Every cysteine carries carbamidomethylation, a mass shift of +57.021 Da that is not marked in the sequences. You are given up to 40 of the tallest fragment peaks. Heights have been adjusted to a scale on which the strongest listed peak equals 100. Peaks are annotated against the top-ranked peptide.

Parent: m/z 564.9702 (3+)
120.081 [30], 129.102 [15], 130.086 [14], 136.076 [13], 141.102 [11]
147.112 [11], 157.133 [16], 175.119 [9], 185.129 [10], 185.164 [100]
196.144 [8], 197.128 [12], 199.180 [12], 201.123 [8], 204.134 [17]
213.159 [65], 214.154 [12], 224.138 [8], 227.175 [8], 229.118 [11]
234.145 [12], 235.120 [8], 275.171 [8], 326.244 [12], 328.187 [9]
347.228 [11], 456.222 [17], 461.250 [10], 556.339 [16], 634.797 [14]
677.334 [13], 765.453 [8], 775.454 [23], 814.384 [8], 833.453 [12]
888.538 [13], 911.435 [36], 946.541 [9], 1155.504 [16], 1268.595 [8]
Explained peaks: -
Call: no reliable match

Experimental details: Origin (species): Mus musculus. Sample details: genotype: wild type. The digestion used trypsin. Fragmentation was carried out by HCD, with Q Exactive Plus as the instrument.